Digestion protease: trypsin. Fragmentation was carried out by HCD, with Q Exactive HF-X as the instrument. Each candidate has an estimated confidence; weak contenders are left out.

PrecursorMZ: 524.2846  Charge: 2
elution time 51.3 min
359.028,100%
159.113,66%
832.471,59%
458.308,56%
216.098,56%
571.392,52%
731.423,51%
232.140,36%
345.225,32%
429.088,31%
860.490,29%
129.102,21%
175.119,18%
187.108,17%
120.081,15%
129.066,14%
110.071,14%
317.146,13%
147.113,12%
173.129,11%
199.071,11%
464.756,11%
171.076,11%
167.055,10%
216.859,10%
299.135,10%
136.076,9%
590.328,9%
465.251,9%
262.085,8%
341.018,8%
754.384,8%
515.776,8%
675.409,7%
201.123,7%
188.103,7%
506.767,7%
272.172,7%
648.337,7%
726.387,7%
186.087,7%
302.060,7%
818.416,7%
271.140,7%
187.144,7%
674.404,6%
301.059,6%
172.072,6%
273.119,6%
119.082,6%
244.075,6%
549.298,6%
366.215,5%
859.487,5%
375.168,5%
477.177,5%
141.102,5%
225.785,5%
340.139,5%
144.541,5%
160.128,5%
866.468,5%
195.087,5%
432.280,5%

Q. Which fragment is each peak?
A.
- 832.471: y7
- 458.308: y4
- 216.098: b2
- 571.392: y5
- 731.423: y6
- 232.140: y2
- 345.225: y3
- 175.119: y1
- 317.146: b3
- 199.071: b2-NH3
- 464.756: y8-H2O 2+
- 299.135: b3-H2O
- 465.251: y8-NH3 2+
- 262.085: TC(cam) internal
- 515.776: parent-NH3 2+
- 188.103: a2
- 244.075: TC(cam)-H2O internal
- 366.215: y6 2+
- 375.168: TC(cam)I internal
- 477.177: b4

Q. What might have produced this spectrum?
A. TNTC(cam)ILLGR
Confidence: very strong
Also possible: none close